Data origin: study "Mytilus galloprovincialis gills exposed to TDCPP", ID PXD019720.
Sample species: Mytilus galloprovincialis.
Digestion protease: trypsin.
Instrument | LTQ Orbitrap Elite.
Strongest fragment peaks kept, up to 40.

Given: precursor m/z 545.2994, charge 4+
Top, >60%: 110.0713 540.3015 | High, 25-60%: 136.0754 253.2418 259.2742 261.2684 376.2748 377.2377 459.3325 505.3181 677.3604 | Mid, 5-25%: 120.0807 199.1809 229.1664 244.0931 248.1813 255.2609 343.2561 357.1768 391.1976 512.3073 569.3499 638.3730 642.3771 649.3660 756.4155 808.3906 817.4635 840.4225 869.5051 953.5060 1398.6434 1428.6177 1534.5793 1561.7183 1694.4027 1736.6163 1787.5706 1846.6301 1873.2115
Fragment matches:
| m/z | ion |
|---|---|
| 376.27 | y1 |
| 505.32 | y2 |
| 642.38 | y3 |
| 756.42 | y4 |
| 869.51 | y5 |
| 377.24 | b1 |
| 540.30 | b2 |
| 677.36 | b3 |
| 840.42 | b4 |
| 953.51 | b5 |
| 512.31 | a2 |
| 649.37 | a3 |
| 244.09 | int NE |
| 357.18 | int LNE |
| 391.20 | int YLN |
| 110.07 | immonium H |
| 120.08 | immonium F |
| 136.08 | immonium Y |
Proposed peptide: (+229.16)-FYHYLNEILNHEK(+229.16), 99%
Precursor mass error: +0.4 ppm
Bond coverage: 10 of 12